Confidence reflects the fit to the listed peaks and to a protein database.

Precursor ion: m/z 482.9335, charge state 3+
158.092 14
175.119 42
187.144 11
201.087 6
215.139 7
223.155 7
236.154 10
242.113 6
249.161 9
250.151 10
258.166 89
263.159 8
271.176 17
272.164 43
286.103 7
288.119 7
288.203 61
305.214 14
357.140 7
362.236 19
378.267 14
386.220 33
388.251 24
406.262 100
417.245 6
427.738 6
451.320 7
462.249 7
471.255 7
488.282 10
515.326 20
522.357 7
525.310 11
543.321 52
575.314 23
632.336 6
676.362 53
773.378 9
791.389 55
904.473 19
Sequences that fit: {"(tmtpro)-THLDTSAELR": "confident"}
PTMs: a TMTpro tag on the N-terminus | Calculated monoisotopic mass: 1445.7799 Da | Precursor error: -0.8 ppm | Bond coverage: 9 of 9 | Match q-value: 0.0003 | Protein's organism: Rattus norvegicus
Fragment matches:
b1 406.262
y2 288.203
y7 791.389
y6 676.362
b2 543.321
b2++ 272.164
y1 175.119
b4++ 386.220
y5 575.314
a2 515.326
y8 904.473
y2-NH3 271.176
y1-NH3 158.092
whole tag 305.214
a1 378.267
b2-H2O 525.310
y4 488.282
y7-H2O 773.378
b2-H2O++ 263.159
SAE internal 288.119
y4-NH3 471.255
y3 417.245
b5-H2O++ 427.738
AE internal 201.087

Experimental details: The origin of the sample is Rattus norvegicus. Sample conditions: material: whole brain. Proteins were proteolysed with trypsin. Instrument and fragmentation method: Orbitrap Fusion, HCD.